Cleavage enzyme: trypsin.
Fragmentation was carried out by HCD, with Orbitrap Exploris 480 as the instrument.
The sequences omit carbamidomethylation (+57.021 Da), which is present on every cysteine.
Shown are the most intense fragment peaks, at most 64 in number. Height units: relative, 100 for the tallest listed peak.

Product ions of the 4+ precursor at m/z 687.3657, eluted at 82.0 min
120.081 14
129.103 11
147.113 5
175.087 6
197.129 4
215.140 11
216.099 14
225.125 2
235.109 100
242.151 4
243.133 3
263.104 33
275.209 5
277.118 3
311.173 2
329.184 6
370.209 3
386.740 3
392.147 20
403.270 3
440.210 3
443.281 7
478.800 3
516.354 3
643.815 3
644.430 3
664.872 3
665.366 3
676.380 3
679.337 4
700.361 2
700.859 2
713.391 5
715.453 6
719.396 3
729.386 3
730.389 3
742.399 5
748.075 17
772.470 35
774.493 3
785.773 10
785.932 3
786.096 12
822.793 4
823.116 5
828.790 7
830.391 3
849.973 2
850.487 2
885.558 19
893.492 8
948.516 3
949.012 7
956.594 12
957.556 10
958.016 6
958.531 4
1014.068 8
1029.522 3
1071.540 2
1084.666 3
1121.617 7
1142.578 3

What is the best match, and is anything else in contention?
DFEISQLQSKIEDEQALGAQLQKK (0.99)

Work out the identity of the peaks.
235.109 is a2, 772.470 is y7, 263.104 is b2, 392.147 is b3, 885.558 is y8, 748.075 is y20 3+, 216.099 is internal SQ, 120.081 is imm F, 956.594 is y9, 215.140 is internal EI-CO, 129.103 is y1-H2O, 785.773 is y21 3+, 1014.068 is y18 2+, 893.492 is y16 2+, 949.012 is y17-NH3 2+, 443.281 is y8 2+, 828.790 is y22 3+, 1121.617 is y20 2+, 715.453 is y6, 329.184 is internal ISQ, 147.113 is y1, 275.209 is y2, 242.151 is internal QL, 785.932 is y14 2+, 516.354 is y4, 386.740 is y7 2+, 243.133 is internal EI, 478.800 is y9 2+, 676.380 is y18 3+, 948.516 is y17-H2O 2+, 370.209 is internal QLQ, 277.118 is internal FE, 403.270 is y3, 664.872 is y12 2+, 729.386 is y13 2+, 1084.666 is y10, 700.859 is b12-H2O 2+, 849.973 is y15 2+, 225.125 is internal EI-H2O, 311.173 is internal ISQ-H2O